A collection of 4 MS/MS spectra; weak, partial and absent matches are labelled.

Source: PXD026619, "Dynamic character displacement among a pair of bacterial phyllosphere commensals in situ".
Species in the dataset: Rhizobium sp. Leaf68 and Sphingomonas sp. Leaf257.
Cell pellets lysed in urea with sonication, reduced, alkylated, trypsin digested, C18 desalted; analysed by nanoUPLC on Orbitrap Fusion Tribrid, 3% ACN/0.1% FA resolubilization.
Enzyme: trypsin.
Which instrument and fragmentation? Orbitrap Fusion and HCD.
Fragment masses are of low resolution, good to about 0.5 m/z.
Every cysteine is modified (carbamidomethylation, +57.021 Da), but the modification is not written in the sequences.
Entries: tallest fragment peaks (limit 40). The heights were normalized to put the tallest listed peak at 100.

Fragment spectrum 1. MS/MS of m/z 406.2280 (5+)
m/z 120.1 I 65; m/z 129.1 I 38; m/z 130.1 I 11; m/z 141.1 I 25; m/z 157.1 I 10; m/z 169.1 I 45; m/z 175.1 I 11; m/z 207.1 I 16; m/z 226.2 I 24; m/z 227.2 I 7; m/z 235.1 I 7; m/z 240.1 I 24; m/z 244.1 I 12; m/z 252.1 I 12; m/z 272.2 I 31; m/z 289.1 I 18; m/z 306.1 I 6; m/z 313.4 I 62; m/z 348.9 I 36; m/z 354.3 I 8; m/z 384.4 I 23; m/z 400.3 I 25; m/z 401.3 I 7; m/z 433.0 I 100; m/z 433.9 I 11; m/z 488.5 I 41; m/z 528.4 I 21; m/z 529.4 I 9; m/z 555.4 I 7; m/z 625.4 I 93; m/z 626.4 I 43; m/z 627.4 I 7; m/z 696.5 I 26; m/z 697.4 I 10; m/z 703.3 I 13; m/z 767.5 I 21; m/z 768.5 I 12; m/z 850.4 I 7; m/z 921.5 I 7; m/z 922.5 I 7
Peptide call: MKDGALSFAIEPAAPKKPR
Match confidence: very strong
Other candidates: none
Bond coverage: 12 of 18
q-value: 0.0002
From protein: Clp protease ClpX (clpA, A0A147J5D4)
Position in protein: 742-760
Neutral mass: 2026.104 Da
Order taken from the database: M1-A5, L6-S7, I10-E11
Identified fragments:
y8++: 433.0
y5+: 625.4
imm. F: 120.1
y5++: 313.4
y5+ isotope: 626.4
y6++: 348.9
y2+: 272.2
y6+: 696.5
y3+: 400.3
y7++: 384.4
y4+: 528.4
y7+: 767.5
b7+: 703.3
y7+ isotope: 768.5
b5++: 252.1
y1+: 175.1
y1-H2O+: 157.1
y6+ isotope: 697.4
y4+ isotope: 529.4
b8+: 850.4
b9+: 921.5
y3+ isotope: 401.3

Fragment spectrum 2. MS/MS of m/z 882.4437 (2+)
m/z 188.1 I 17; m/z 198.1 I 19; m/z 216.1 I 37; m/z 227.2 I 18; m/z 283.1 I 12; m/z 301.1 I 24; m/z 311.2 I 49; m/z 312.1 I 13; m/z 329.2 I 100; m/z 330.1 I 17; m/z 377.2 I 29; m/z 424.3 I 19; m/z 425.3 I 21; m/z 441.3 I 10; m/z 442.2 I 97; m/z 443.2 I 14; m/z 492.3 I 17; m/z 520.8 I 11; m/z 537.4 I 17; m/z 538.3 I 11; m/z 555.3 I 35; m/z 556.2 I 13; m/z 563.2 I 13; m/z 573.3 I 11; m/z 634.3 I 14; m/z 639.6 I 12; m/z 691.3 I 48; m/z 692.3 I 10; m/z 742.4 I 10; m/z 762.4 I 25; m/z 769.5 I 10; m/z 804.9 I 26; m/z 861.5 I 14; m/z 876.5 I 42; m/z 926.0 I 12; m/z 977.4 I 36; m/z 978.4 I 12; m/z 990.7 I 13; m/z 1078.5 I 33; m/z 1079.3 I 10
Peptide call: NTIIIMTTNAGAADMAR
Match confidence: weak
Other candidates: NTILIMTTNAGAADMAR, weak
The I/L forms fit the peaks equally well.
Neutral mass: 1762.873 Da
Identified fragments for the first candidate:
b3+: 329.2
b4+: 442.2
b3-H2O+: 311.2
y7+: 691.3
y9+: 876.5
b2+: 216.1
y10+: 977.4
b5+: 555.3
y11+: 1078.5
y3+: 377.2
y8+: 762.4
a3+: 301.1
b4-NH3+: 425.3
b4-H2O+: 424.3
b2-H2O+: 198.1
b5-H2O+: 537.4
a2+: 188.1
y4+: 492.3
b4+ isotope: 443.2
y6+: 634.3
y5+: 563.2
b5+ isotope: 556.2
y10+ isotope: 978.4
y7+ isotope: 692.3
b7-H2O+: 769.5

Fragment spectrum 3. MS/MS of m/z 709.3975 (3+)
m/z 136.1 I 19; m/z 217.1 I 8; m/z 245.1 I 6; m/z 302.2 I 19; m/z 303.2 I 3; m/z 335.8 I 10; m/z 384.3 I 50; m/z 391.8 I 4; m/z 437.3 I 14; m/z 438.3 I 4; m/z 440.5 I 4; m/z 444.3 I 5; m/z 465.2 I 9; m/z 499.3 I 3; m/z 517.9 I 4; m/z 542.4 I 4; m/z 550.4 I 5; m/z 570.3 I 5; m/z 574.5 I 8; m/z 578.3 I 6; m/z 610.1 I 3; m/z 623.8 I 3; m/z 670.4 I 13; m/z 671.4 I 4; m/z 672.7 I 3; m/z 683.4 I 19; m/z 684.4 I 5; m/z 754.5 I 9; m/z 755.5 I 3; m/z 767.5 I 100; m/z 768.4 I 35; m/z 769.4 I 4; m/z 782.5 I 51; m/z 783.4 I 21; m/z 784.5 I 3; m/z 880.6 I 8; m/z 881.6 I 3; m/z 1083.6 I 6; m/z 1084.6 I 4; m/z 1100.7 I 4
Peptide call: NRLDAIVPFGYLPPEVVAR
Match confidence: very strong
Other candidates: none
Bond coverage: 11 of 18
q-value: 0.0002
From protein: Clp protease ClpX (clpA, A0A147J5D4)
Position in protein: 649-667
Neutral mass: 2125.171 Da
Order taken from the database: N1-L3, P8-F9, P14-E15, V16-R19
Identified fragments:
y7+: 767.5
b7+: 782.5
b3+: 384.3
y7+ isotope: 768.4
b7+ isotope: 783.4
b6+: 683.4
imm. Y: 136.1
y6+: 670.4
y6++: 335.8
a7+: 754.5
y8+: 880.6
b10+: 1083.6
b6+ isotope: 684.4
b5+: 570.3
y4+: 444.3
y6+ isotope: 671.4
b10+ isotope: 1084.6
b7++: 391.8
y10+: 1100.7
b11++: 623.8
y8+ isotope: 881.6
b4+: 499.3

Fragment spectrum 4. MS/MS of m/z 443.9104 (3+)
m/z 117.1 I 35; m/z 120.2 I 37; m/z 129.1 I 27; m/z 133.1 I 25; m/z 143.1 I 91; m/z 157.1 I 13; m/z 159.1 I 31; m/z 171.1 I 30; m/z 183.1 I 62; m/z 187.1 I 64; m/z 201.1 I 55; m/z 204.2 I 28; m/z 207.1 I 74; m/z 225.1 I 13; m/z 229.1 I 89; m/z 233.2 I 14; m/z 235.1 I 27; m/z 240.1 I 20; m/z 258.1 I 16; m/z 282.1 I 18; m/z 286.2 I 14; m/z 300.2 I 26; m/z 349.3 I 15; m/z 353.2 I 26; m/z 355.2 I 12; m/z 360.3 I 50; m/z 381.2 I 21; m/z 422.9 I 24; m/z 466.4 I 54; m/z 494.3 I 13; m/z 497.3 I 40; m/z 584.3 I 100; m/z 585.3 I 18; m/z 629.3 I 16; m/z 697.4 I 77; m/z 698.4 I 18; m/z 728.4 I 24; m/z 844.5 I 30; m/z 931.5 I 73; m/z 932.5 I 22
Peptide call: LDAVSFISHGVGK
Match confidence: very strong
Other candidates: none
Bond coverage: 9 of 12
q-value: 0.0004
From protein: Clp protease ClpX (clpA, A0A147J5D4)
Position in protein: 133-145
Neutral mass: 1328.709 Da
Order taken from the database: L1-D2, G10-V11, G12-K13
Identified fragments:
y6+: 584.3
b2+: 229.1
y7+: 697.4
y9+: 931.5
y2-NH3+: 187.1
a2+: 201.1
y9++: 466.4
y4+: 360.3
y5+: 497.3
imm. F: 120.2
y8+: 844.5
y2+: 204.2
y1-H2O+: 129.1
b3+: 300.2
b7-H2O+: 728.4
y8++: 422.9
y9+ isotope: 932.5
b4-H2O+: 381.2
y7+ isotope: 698.4
y6+ isotope: 585.3
b3-H2O+ or y8+++: 282.1
y7++: 349.3
y3-NH3+: 286.2
y7+++: 233.2